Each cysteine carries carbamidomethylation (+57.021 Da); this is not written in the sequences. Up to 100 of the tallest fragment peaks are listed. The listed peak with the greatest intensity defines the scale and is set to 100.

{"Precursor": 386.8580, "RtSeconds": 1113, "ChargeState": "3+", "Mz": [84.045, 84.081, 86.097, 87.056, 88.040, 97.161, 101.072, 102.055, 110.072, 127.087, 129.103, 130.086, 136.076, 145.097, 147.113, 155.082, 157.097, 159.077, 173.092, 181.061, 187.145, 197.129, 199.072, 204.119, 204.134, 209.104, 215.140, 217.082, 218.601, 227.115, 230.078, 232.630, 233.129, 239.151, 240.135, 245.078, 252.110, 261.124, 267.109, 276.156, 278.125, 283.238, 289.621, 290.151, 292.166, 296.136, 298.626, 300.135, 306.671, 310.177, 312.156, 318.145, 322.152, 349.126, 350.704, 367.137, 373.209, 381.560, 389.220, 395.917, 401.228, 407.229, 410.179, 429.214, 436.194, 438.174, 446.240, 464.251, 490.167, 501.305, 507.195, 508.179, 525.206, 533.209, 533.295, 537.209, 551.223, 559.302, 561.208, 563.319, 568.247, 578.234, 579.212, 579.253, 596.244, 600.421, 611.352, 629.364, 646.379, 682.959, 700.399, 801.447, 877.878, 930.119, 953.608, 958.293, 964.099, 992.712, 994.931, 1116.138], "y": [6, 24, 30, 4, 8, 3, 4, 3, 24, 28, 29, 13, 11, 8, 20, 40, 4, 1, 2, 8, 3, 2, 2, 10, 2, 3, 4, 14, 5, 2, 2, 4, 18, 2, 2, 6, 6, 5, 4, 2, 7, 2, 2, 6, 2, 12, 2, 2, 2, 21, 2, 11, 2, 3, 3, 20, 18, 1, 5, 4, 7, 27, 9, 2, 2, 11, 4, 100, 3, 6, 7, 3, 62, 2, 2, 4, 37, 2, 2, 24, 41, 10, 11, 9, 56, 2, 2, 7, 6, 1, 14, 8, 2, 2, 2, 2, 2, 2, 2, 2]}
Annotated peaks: 147.113: y1, 310.177: y2, 407.229: y3, 204.119: y3++, 464.251: y4, 232.630: y4++, 563.319: y5, 159.077: b2, 296.136: b3, 410.179: b4, 525.206: b5, 596.244: b6, 298.626: b6++, 129.103: y1-H2O, 130.086: y1-NH3, 292.166: y2-H2O, 389.220: y3-H2O, 446.240: y4-H2O, 278.125: b3-H2O, 507.195: b5-H2O, 508.179: b5-NH3, 578.234: b6-H2O, 579.212: b6-NH3, 289.621: b6-H2O++, 568.247: a6, 127.087: int. GP-CO, 155.082: int. GP, 157.097: int. VG, 209.104: int. AH, 230.078: int. ND, 233.129: int. PY-CO, 252.110: int. HN, 261.124: int. PY, 318.145: int. GPY, 367.137: int. HND, 438.174: int. AHND, 84.081: K-NH3 immonium, 87.056: N immonium, 88.040: D immonium, 110.072: H immonium, 136.076: Y immonium
Top hit: SAHNDAVGPYK
ID confidence: 0.99
Other candidates: none found
Modifications: none; Monoisotopic mass: 1157.5465 Da; Error: +4.9 ppm; Intensity explained: 71%; Protein match: Glutamate dehydrogenase (gluD, A0A0B7GUB4); Measured neutral mass: 1157.552 Da
Apparently also in the isolation window: DEITAQKPEK [z=3] - 245.078: b2, 276.156: y2, 373.209: y3, 501.305: y4, 629.364: y5, 700.399: y6, 801.447: y7

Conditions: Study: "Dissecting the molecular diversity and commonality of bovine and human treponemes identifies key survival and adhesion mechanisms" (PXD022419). The sample: organism: Treponema phagedenis; material: cell pellet. Proteolysis: trypsin. Recorded on Q Exactive.